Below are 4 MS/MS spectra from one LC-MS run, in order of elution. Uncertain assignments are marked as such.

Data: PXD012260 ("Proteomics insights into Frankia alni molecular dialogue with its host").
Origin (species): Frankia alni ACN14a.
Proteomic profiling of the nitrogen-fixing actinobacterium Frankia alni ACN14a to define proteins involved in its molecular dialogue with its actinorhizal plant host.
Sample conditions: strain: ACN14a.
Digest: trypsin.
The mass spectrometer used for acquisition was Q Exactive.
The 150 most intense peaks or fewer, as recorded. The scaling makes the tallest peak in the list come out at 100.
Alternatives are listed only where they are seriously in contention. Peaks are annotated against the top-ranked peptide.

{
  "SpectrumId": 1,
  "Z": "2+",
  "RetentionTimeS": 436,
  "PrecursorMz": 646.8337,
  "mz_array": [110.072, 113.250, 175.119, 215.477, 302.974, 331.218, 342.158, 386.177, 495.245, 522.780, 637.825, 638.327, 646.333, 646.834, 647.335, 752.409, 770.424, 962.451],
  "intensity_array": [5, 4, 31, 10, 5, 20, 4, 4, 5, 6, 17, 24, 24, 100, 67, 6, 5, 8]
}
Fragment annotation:
175.119  y1
331.218  y2
770.424  y7
522.780  y9^2
386.177  b3
962.451  b9
752.409  y7-18
637.825  p-18^2
638.327  p-17^2
646.834  p^2
110.072  imm. H
647.335  p^2 M+1
Shortlist:
1. FTHHGAPVDRR - medium, 80%
2. anything else - very low, 20%
Measured neutral mass: 1291.653 Da

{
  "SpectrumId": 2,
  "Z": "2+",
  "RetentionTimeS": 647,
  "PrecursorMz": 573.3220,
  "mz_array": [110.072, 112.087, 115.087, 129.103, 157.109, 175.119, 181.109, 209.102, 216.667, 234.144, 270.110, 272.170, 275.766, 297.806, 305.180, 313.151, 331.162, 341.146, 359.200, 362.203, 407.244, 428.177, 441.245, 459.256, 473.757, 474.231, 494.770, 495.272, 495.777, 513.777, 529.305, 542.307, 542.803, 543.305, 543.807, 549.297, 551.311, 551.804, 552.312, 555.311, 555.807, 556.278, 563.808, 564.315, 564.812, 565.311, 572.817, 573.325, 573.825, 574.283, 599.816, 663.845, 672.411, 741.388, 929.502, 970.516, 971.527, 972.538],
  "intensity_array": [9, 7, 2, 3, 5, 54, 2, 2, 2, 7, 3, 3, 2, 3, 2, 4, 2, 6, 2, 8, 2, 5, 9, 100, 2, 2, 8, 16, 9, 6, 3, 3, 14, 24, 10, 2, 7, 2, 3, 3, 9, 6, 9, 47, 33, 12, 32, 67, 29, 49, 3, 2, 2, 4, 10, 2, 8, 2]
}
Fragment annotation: no ion series assigned
Shortlist: unknown
Measured neutral mass: 1144.629 Da

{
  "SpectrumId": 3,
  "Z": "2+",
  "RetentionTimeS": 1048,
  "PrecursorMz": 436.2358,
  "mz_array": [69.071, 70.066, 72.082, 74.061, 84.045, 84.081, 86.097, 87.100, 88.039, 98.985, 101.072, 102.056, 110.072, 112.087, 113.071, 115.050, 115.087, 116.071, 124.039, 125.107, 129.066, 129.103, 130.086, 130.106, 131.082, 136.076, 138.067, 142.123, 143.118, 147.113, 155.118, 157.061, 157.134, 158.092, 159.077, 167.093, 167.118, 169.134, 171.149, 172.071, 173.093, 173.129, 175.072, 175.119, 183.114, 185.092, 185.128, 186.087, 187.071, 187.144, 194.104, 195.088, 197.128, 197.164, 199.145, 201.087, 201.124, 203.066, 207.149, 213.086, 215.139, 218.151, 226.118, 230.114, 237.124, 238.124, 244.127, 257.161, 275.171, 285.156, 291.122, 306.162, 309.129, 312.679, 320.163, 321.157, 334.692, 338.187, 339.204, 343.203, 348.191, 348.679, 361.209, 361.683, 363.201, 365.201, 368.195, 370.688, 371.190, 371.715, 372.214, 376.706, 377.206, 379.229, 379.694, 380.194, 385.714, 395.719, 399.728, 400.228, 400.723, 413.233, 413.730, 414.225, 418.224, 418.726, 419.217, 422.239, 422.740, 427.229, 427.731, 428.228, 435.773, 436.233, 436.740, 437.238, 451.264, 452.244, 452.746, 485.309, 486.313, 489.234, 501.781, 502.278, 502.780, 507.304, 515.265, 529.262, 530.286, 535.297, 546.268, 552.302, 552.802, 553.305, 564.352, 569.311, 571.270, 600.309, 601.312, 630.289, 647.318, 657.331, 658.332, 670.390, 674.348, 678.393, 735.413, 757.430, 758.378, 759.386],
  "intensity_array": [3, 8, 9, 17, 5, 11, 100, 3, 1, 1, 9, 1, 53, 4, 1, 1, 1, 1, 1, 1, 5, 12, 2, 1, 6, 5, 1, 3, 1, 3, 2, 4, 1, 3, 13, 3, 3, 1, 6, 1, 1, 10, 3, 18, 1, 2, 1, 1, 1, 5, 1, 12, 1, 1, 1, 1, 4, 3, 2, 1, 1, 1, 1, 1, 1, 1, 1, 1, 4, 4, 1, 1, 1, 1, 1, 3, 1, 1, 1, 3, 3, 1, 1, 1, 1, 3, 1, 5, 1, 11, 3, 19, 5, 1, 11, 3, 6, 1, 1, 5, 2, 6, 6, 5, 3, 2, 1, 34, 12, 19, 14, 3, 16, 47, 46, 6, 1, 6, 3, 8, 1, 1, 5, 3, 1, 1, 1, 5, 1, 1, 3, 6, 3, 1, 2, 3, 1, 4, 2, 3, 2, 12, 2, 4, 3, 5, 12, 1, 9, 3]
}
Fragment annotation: no ion series assigned
Shortlist: no reliable match
Measured neutral mass: 870.457 Da
Several fragments fit a peptide of similar m/z: HGNLIYR (2+, m/z 436.74): y1 175.119, b2 195.088, b3 309.129, y3 451.264, b5 535.297, y4 564.352, y5 678.393, y6 735.413

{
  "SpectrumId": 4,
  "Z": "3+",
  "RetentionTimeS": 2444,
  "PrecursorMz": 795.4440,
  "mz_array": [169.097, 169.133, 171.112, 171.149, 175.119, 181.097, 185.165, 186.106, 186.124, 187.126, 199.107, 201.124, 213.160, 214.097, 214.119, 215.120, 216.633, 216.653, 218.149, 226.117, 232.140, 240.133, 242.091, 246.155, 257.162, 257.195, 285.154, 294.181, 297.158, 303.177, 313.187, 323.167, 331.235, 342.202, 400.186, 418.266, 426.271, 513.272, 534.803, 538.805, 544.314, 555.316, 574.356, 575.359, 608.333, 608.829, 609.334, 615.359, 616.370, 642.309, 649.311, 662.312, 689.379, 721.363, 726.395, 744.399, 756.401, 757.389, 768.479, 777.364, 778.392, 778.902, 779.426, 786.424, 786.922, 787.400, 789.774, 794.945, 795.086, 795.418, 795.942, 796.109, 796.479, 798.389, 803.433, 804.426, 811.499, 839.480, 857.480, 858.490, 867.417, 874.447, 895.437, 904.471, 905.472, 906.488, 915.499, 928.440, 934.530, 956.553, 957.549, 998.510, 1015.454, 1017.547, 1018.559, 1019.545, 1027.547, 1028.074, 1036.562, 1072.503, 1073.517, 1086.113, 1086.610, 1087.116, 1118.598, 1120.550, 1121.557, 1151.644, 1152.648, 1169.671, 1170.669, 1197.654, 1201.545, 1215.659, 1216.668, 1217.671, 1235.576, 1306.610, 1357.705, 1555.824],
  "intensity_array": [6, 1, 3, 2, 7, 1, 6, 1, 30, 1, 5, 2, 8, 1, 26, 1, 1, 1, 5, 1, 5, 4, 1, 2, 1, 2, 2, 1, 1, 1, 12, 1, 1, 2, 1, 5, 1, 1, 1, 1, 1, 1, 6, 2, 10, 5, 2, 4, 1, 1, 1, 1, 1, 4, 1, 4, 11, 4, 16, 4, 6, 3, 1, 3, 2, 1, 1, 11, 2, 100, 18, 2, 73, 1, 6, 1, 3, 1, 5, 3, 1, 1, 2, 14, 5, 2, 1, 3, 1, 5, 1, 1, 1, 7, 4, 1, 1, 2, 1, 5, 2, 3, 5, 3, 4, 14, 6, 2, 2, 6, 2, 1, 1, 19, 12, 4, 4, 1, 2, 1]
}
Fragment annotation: no ion series assigned
Shortlist: unassigned
Measured neutral mass: 2383.310 Da